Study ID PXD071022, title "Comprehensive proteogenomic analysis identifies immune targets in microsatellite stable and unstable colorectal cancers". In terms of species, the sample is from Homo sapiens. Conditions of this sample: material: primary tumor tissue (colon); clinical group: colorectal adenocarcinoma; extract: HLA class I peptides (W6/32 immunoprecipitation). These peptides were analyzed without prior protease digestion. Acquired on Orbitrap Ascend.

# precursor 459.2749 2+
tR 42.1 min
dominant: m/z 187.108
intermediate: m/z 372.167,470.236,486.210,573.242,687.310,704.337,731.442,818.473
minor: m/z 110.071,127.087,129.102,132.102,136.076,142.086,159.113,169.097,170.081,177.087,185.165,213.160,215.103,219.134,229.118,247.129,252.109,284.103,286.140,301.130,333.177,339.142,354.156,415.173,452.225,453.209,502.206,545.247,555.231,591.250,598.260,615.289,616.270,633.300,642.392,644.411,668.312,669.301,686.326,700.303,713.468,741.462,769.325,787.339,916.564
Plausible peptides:
* VSSVRIVSA, probability 95%
Modified residues: none
Precursor error: +1.2 ppm
Matched intensity: 38%
Bond coverage: 5 of 8
Protein: Junction-mediating and -regulatory protein (JMY, Q8N9B5)
Protein positions: 177-185
Order not shown by the fragments: V4-I6, S8-A9
Peak assignments: y2 (177.087), y6 (644.411), y7 (731.442), y8 (818.473), b2 (187.108), b6 (642.392), b7 (741.462), b2-H2O (169.097), a2 (159.113), a7 (713.468)